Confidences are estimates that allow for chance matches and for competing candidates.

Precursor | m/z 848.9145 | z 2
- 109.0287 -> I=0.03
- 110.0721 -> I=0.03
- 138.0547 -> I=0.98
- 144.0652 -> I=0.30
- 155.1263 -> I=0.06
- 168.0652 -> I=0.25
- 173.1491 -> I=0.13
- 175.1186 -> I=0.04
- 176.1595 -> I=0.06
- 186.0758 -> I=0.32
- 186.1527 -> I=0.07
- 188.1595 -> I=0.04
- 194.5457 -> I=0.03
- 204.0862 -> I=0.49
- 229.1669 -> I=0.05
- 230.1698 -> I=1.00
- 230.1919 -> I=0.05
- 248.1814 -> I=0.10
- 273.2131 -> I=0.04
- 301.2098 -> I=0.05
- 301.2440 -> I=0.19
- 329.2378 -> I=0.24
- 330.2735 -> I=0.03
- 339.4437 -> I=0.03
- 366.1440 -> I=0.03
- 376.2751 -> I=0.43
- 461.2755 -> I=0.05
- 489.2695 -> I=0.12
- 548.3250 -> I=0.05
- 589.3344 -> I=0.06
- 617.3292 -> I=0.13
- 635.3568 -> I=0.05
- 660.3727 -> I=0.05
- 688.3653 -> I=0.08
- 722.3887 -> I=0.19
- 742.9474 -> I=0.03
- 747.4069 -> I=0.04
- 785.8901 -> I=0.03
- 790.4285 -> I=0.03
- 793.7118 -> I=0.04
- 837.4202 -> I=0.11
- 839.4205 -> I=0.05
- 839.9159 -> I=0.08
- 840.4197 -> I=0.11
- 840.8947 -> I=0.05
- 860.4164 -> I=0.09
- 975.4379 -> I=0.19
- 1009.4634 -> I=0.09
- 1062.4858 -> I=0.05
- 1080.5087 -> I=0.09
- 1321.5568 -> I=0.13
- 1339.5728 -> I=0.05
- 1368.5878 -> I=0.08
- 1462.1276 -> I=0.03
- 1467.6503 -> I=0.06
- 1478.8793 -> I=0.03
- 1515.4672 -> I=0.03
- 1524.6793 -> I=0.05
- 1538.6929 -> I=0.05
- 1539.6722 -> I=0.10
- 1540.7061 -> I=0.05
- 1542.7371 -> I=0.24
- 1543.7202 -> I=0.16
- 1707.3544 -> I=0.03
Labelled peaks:
intact tag	230.1698
a1	301.2440
b1	329.2378
y1	376.2751
a2	461.2755
b2	489.2695
y3	548.3250
a3	589.3344
b3	617.3292
y4	635.3568
a4	660.3727
b4	688.3653
y5	722.3887
y6	837.4202
p-H2O²⁺	839.9159
p-H2O²⁺ M+1	840.4197
b6	860.4164
b7	975.4379
y8	1009.4634
b8	1062.4858
y9	1080.5087
b11	1321.5568
y11	1368.5878
Call: [TMT6plex]-VC[Carbamidomethyl]QAGDDSSGDK[TMT6plex] (confident, 99%)
PTMs: a TMT 6/10/11-plex tag on the N-terminus, carbamidomethylation on C2 and a TMT 6/10/11-plex tag on K12 | Elemental formula: C62[13C]8H115N17[15N]2O27S | Calculated monoisotopic mass: 1695.8140 Da | Mass error: +0.3 ppm | Source protein: Polymeric immunoglobulin receptor (PIGR, A0A9L0T780) | Taxon: Equus caballus | Precursor neutral mass: 1695.814 Da | Termini: one end was not made by the enzyme | Order taken from the database: G5-D6, G10-D11

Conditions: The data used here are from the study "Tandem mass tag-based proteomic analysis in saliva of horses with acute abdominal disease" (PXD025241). In terms of species, the sample is from Equus caballus. Recorded for this sample: material: saliva; mixed conditions: acute abdominal disease and healthy horses with pooled internal standard. The digest was prepared with trypsin. Instrument = Q Exactive Plus.